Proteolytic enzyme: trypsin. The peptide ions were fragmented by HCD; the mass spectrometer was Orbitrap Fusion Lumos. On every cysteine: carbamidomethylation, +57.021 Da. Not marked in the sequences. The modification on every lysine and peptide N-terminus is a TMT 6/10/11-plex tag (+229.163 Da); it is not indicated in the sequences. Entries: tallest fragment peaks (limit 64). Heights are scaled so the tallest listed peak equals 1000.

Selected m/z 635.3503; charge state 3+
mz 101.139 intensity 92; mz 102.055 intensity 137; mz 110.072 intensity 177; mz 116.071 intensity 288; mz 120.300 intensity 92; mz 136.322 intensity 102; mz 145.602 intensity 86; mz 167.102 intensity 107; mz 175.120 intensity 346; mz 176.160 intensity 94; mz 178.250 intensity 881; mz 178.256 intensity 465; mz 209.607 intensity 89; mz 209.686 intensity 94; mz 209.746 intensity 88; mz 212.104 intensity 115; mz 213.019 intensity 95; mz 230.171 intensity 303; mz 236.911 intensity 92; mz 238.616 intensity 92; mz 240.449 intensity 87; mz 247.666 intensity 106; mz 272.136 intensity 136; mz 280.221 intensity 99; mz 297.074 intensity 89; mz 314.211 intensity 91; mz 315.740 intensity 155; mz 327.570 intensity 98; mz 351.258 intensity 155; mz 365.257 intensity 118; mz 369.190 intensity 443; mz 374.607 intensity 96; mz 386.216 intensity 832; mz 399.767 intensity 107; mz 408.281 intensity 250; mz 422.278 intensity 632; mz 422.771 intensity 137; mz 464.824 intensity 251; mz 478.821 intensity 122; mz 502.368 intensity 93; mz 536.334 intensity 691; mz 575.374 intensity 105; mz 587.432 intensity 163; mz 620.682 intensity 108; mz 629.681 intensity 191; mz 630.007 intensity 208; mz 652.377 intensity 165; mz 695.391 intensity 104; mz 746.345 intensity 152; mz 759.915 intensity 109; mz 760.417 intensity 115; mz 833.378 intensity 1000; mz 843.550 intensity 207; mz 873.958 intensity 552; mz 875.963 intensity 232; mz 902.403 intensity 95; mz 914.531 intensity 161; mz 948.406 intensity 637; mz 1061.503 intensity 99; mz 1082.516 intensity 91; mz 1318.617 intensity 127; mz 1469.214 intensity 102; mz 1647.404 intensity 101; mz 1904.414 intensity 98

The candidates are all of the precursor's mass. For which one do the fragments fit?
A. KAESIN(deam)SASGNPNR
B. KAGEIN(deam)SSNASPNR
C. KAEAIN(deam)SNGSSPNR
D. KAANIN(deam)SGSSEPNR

D, namely KAANIN(deam)SGSSEPNR. Matched b and y ions stand at 4 for A, 5 for B, 4 for C and 13 for D.

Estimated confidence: 0.99
Matched peaks:
102.055  imm E
175.120  y1
212.104  internal PN
230.171  whole tag
272.136  y2-NH3
365.257  b3 2+
369.190  y3-NH3
386.216  y3
422.278  b4 2+
478.821  b5 2+
536.334  b6 2+
587.432  b1
695.391  b10 2+
746.345  y7
759.915  b11 2+
760.417  b11 2+ iso1
833.378  y8
843.550  b4
948.406  y9